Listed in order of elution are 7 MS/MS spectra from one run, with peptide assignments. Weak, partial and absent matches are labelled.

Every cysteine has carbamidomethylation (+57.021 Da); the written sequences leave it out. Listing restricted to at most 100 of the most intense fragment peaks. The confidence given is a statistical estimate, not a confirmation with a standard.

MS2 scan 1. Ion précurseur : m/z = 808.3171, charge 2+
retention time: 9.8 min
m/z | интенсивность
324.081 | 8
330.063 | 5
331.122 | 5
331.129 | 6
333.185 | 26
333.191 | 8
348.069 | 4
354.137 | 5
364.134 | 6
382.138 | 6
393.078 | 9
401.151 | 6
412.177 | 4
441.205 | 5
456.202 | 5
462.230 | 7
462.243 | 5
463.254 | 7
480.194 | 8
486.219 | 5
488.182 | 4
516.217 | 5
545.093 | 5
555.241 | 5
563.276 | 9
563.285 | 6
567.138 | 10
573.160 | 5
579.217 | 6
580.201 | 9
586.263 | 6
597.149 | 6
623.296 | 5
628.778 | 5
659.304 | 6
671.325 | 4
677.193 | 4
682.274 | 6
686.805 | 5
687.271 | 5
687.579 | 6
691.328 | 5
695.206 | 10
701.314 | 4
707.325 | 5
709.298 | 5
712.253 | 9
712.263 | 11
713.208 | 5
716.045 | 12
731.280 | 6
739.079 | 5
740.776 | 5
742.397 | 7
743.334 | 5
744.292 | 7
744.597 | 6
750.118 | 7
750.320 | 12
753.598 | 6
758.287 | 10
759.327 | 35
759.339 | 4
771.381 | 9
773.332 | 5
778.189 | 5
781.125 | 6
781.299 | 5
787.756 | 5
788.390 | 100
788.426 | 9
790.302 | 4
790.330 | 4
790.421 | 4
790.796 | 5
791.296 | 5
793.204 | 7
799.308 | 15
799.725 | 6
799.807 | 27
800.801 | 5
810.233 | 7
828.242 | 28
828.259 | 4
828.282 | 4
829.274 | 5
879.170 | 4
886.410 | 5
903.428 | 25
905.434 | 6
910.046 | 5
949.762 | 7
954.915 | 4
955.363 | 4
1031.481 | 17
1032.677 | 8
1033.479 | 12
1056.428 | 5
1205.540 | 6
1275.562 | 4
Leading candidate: ENS[+79.9663]SSQDPQTEGTR
How sure: 0.70
Lower-ranked matches: ENSS[+79.9663]SQDPQTEGTR [0.15]; ENSSS[+79.9663]QDPQTEGTR [0.10]
These differ only in where the modification sits.
Organism: Homo sapiens; Precursor neutral mass: 1614.620 Da
Peak annotations (first sequence):
  333.19 y3
  462.23 y4
  563.28 y5
  691.33 y6
  788.39 y7
  903.43 y8
  1031.48 y9
  1205.54 y11
  713.21 b6
  828.24 b7
  393.08 b3-H2O
  567.14 b5-H2O
  695.21 b6-H2O
  810.23 b7-H2O
  955.36 b9-H3PO4
  1056.43 b10-H3PO4
  759.33 precursor-H3PO4^2
  799.31 precursor-H2O^2
  799.81 precursor-NH3^2

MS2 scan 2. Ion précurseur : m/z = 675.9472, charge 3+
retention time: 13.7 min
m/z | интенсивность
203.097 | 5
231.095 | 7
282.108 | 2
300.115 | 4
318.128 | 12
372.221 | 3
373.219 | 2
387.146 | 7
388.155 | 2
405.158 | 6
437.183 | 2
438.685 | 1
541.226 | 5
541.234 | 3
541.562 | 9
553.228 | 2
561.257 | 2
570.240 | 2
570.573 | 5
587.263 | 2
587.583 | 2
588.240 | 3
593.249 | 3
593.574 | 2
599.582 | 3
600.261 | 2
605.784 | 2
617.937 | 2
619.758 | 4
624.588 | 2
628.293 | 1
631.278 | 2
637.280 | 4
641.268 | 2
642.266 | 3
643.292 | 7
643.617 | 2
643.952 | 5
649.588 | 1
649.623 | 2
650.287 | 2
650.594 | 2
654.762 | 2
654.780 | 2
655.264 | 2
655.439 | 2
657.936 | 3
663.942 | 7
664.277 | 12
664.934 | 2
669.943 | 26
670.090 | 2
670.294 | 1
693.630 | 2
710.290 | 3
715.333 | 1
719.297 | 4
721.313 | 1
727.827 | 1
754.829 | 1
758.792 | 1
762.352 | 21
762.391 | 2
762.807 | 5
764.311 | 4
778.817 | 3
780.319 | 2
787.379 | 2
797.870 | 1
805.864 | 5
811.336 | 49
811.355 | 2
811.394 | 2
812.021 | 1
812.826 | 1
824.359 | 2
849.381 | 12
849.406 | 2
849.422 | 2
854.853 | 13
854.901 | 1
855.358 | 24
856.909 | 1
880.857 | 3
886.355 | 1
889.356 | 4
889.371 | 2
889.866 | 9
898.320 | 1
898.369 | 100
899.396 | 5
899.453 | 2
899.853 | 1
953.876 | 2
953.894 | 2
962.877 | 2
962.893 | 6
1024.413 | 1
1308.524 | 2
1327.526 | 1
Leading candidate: TESSPSEASQHSMQS[+79.9663]PQK
How sure: 0.85
Lower-ranked matches: TESSPSEASQHS[+79.9663]MQSPQK [0.10]
These differ only in where the modification sits.
Chemical formula: C77H125N24O36PS; Calculated mass: 2024.8147 Da; Organism: Homo sapiens; Precursor neutral mass: 2024.820 Da
Peak annotations (first sequence):
  372.22 y3
  1308.52 y11
  654.78 y11^2
  719.30 y12^2
  762.81 y13^2
  811.34 y14^2
  854.85 y15^2
  570.24 y15^3
  898.37 y16^2
  962.89 y17^2
  642.27 y17^3
  231.10 b2
  318.13 b3
  405.16 b4
  780.32 y6-H2O
  787.38 y7-H3PO4
  605.78 y11-H3PO4^2
  670.29 y12-H3PO4^2
  710.29 y12-H2O^2
  762.35 y14-H3PO4^2
  805.86 y15-H3PO4^2
  849.38 y16-H3PO4^2
  889.37 y16-H2O^2
  889.87 y16-NH3^2
  953.89 y17-H2O^2
  300.12 b3-H2O
  387.15 b4-H2O
  778.82 b15-H3PO4^2
  643.29 precursor-H3PO4^3
  669.94 precursor-H2O^3
  600.26 PSEASQ internal
  855.36 y15^2 isotope

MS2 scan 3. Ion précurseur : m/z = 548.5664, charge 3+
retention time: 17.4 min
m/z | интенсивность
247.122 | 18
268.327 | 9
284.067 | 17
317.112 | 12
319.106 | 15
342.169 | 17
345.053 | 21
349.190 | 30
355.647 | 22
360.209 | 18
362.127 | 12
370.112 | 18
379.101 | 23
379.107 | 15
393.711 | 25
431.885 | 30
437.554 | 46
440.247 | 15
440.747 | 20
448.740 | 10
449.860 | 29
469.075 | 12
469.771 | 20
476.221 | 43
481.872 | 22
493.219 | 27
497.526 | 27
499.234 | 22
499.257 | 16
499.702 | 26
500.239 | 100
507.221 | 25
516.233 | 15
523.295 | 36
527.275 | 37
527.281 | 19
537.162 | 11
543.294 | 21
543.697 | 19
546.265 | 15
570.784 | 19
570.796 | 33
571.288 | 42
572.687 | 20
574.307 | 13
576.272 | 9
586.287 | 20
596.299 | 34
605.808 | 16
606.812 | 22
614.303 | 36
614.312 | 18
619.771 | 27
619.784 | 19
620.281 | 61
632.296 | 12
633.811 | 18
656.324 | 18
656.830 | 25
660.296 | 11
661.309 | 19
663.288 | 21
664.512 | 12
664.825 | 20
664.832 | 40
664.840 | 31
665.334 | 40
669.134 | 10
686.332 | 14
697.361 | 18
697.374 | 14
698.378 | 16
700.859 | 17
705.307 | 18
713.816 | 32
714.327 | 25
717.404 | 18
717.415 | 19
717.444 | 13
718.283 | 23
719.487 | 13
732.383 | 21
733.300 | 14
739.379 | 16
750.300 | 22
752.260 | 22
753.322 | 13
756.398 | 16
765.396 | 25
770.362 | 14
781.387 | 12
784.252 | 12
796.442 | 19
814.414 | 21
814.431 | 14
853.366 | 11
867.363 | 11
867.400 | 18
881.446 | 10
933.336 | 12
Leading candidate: GCTSSSSLS[+79.9663]PPRGDR
How sure: 0.80
Lower-ranked matches: GCTSSSS[+79.9663]LSPPRGDR [0.05]
These differ only in where the modification sits.
Organism: Homo sapiens; Precursor neutral mass: 1642.677 Da
Peak annotations (first sequence):
  697.37 y6
  349.19 y6^2
  576.27 y10^2
  619.78 y11^2
  663.29 y12^2
  713.82 y13^2
  319.11 b3
  440.25 y8-H3PO4^2
  527.28 y10-H3PO4^2
  570.80 y11-H3PO4^2
  614.30 y12-H3PO4^2
  664.83 y13-H3PO4^2
  705.31 y13-NH3^2
  665.33 y13-H3PO4^2 isotope

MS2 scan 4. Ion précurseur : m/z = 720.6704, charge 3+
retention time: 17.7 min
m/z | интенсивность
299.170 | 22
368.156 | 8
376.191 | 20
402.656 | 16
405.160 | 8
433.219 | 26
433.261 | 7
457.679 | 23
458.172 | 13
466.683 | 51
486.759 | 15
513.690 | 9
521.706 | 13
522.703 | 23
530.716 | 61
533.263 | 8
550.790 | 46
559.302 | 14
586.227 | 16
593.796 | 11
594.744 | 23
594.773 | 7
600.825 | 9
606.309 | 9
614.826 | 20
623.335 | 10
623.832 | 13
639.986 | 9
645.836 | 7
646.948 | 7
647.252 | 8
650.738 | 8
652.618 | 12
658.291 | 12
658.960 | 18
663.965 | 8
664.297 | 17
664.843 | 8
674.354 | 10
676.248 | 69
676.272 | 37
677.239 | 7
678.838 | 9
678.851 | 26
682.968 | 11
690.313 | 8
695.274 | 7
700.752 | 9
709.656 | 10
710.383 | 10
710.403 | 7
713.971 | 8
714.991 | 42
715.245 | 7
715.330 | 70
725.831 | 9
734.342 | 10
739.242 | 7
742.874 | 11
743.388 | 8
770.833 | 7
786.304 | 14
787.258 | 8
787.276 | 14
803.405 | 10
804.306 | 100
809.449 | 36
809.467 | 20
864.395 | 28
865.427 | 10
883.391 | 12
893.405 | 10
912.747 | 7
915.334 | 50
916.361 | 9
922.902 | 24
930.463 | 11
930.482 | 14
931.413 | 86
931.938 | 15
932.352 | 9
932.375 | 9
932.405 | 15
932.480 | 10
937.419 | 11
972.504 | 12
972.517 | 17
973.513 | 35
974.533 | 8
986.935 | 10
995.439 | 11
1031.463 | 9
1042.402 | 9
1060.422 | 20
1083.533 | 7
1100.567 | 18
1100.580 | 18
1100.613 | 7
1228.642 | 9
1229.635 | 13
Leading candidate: S[+79.9663]RLLDS[+79.9663]VEQDFHLEIAK
How sure: 0.60
Precursor neutral mass: 2158.989 Da
Peak annotations:
  972.52 y8
  486.76 y8^2
  1100.57 y9
  550.79 y9^2
  1229.64 y10
  664.84 y11^2
  1060.42 b8
  530.72 b8^2
  594.74 b9^2
  1083.53 y9-NH3
  606.31 y10-H2O^2
  457.68 b7-NH3^2
  1042.40 b8-H2O
  521.71 b8-H2O^2
  586.23 b9-NH3^2
  714.99 precursor-NH3^3
  715.33 precursor-NH3^3 isotope

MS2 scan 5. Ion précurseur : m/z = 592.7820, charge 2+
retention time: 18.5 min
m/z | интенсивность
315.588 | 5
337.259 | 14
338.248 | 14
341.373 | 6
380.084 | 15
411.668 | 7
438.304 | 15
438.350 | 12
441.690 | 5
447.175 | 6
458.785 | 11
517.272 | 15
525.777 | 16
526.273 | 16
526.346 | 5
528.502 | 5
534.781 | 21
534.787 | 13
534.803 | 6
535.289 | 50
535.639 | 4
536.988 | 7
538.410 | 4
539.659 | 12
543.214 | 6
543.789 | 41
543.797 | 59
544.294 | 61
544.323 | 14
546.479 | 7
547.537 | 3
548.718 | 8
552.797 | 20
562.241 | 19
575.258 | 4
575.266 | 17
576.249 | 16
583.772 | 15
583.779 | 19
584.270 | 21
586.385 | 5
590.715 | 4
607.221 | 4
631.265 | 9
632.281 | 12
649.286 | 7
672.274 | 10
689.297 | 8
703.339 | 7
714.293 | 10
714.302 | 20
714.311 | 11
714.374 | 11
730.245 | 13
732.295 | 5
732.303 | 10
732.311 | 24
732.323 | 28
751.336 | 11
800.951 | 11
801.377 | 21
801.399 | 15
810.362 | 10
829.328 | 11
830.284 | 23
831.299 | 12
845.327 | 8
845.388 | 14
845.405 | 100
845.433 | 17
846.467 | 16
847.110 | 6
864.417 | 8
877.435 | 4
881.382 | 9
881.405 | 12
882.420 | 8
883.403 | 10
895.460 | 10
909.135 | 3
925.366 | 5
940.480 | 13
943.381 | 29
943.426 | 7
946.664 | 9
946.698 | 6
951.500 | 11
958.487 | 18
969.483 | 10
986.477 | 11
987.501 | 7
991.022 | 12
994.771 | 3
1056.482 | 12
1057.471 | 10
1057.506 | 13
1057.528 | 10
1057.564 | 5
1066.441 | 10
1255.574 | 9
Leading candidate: KLIT[+79.9663]SEEER
How sure: 0.55
Lower-ranked matches: KLITS[+79.9663]EEER [0.40]
These differ only in where the modification sits.
Organism: Homo sapiens; Precursor neutral mass: 1183.549 Da
Peak annotations (first sequence):
  562.24 y4
  649.29 y5
  830.28 y6
  943.38 y7
  1056.48 y8
  881.41 b7
  631.27 y5-H2O
  732.31 y6-H3PO4
  845.41 y7-H3PO4
  925.37 y7-H2O
  958.49 y8-H3PO4
  337.26 b3-H2O
  338.25 b3-NH3
  438.30 b4-H3PO4
  543.80 precursor-H3PO4^2
  583.78 precursor-H2O^2
  584.27 precursor-NH3^2
  544.29 precursor-H3PO4^2 isotope

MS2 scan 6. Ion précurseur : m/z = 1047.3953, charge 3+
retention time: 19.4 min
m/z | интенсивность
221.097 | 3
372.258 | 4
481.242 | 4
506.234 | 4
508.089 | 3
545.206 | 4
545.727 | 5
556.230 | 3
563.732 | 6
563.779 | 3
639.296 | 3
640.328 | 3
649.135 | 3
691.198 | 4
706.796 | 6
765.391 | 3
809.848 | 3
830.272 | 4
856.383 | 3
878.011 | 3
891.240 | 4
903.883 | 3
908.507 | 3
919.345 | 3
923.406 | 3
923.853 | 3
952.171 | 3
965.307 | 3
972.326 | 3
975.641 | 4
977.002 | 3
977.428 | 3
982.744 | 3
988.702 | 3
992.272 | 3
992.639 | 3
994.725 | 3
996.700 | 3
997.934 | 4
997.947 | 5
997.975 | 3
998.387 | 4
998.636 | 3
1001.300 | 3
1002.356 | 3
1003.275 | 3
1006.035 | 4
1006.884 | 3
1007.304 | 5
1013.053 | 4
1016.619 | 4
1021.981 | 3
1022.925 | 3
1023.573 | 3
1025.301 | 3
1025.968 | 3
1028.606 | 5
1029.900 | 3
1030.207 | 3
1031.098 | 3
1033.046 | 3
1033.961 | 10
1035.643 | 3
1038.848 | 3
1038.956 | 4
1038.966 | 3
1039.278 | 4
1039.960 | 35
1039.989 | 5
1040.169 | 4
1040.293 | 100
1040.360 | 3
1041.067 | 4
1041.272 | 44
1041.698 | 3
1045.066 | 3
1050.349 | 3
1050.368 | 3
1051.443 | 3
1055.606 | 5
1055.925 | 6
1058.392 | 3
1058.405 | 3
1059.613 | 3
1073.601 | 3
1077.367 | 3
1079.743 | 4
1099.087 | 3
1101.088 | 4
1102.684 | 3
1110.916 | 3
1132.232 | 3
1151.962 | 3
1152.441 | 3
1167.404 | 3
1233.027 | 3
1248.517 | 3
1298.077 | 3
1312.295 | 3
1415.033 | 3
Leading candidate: HNQGDS[+79.9663]DDDVEETHPMDGNDSDYDPKK
How sure: 0.35
Lower-ranked matches: HNQGDSDDDVEETHPMDGNDSDY[+79.9663]DPKK [0.10]; HNQGDSDDDVEET[+79.9663]HPMDGNDSDYDPKK [0.10]
These differ only in where the modification sits.
Precursor neutral mass: 3139.164 Da
Peak annotations (first sequence):
  372.26 y3
  765.39 y6
  809.85 y14^2
  1038.96 y18^2
  830.27 b14^2

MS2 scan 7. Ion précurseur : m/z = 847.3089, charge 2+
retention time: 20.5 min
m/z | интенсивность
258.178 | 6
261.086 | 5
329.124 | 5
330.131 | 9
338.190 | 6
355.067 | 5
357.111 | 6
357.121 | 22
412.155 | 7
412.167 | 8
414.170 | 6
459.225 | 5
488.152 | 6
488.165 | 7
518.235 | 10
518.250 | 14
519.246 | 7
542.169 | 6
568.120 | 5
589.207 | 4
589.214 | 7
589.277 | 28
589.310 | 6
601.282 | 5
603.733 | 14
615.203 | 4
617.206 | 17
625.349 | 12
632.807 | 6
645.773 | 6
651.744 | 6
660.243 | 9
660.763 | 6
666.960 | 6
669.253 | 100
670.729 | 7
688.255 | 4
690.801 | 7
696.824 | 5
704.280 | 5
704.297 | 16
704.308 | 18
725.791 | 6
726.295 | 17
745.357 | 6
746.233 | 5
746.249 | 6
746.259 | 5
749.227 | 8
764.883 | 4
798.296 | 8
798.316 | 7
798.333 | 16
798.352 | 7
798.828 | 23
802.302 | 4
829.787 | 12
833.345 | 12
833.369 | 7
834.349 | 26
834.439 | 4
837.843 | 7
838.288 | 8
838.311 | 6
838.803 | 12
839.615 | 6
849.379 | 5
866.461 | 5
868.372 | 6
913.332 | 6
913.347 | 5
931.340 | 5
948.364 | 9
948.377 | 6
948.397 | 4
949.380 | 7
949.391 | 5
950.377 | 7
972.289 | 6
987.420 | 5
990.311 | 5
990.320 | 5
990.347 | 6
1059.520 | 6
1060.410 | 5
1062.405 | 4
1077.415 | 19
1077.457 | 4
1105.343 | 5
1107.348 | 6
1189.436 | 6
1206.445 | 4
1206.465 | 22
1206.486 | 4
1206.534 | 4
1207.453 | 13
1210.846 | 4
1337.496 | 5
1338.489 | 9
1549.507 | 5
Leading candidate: Y[+79.9663]LMEEDEDAY[+79.9663]KK
How sure: 0.99
Chemical formula: C67H102N14O31P2S; Calculated mass: 1692.6031 Da; Organism: Homo sapiens; Precursor neutral mass: 1692.603 Da
Peak annotations:
  518.24 y3
  589.28 y4
  704.30 y5
  833.35 y6
  948.38 y7
  1077.42 y8
  1206.47 y9
  603.73 y9^2
  1337.50 y10
  669.25 y10^2
  725.79 y11^2
  357.12 b2
  488.17 b3
  617.21 b4
  746.25 b5
  990.32 b7
  1105.34 b8
  258.18 y2-NH3
  931.34 y7-NH3
  1189.44 y9-NH3
  660.24 y10-H2O^2
  329.12 a2
  589.21 a4
  798.32 precursor-H3PO4^2
  838.31 precursor-H2O^2
  838.80 precursor-NH3^2

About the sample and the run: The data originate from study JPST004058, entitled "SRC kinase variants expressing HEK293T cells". Sample: Homo sapiens. Sample details: strain: HEK293T; material: cell lysate; extract: TiO2 phosphopeptide enrichment. The proteins underwent trypsin digestion.